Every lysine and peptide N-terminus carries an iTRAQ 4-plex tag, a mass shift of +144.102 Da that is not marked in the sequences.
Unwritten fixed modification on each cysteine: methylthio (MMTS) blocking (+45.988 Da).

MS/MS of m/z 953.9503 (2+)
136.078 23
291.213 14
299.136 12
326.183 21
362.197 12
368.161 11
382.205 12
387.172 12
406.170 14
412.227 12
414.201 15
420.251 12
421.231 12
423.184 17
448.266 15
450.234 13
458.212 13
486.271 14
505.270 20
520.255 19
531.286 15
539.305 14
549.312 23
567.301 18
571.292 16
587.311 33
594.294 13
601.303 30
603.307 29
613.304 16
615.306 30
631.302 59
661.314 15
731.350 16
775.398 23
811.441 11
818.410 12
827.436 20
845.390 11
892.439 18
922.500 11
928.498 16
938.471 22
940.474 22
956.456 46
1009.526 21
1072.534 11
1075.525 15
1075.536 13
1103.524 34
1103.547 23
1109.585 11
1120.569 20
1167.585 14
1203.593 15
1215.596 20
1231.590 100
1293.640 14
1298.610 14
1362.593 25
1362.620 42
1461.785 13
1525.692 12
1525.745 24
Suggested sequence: M(ox)TTHPVEFQMYYSL (confidence 98%)
Molecular formula: C84[13C]3H127N18[15N]O25S2
Calculated monoisotopic mass: 1905.8763 Da
Mass error: +5.1 ppm
Bond coverage: 7 of 13
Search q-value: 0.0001
Protein: Glutamine synthetase (glnA, B7J4K9)
Species: Acidithiobacillus ferrooxidans
Order not shown by the fragments: M1-H4, P5-V6, Y12-L14
Peak identities:
  136.08 imm Y
  567.30 b4-CH4SO
  603.31 a4
  631.30 b4
  827.44 b6
  956.46 b7
  1075.54 a8
  1103.52 b8
  1167.59 b9-CH4SO
  1203.59 a9
  1231.59 b9
  1362.62 b10
  1525.69 b11

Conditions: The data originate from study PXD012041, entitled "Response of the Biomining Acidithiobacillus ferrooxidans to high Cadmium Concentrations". The biological source of the sample is Acidithiobacillus ferrooxidans ATCC 53993. Conditions of this sample: strain: ATCC 53993; material: cells; itraq mix: control (114), adapted to 100 mM CdSO4 (115), 60 min shock in 75 mM CdSO4 (116). For digestion, trypsin was used. Tandem mass spectra were obtained on TripleTOF 5600.